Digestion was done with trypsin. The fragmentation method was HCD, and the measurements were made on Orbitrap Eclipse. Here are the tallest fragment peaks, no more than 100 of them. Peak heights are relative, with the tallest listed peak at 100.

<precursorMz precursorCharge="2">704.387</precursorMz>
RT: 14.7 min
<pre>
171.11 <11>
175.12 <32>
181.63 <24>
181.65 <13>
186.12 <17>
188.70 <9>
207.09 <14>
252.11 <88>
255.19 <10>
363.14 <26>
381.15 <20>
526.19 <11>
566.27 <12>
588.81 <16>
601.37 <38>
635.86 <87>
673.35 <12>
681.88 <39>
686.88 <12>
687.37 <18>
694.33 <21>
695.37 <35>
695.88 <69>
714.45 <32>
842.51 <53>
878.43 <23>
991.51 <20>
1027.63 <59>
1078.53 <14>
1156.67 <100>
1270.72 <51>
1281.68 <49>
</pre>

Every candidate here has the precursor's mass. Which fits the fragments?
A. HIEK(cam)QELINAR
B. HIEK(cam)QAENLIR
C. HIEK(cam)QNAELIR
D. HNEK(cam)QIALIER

HNEK(cam)QIALIER (D).

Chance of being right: 0.90
Peak assignments: y1 (175.12), b2 (252.11), b3-H2O (363.14), b3 (381.15), b4 (566.27), y5 (601.37), y10 2+ (635.86), b5 (694.33), prec-H2O 2+ (695.37), prec-NH3 2+ (695.88), y6 (714.45), y7 (842.51), b8 (991.51), y8 (1027.63), y9 (1156.67), y10 (1270.72)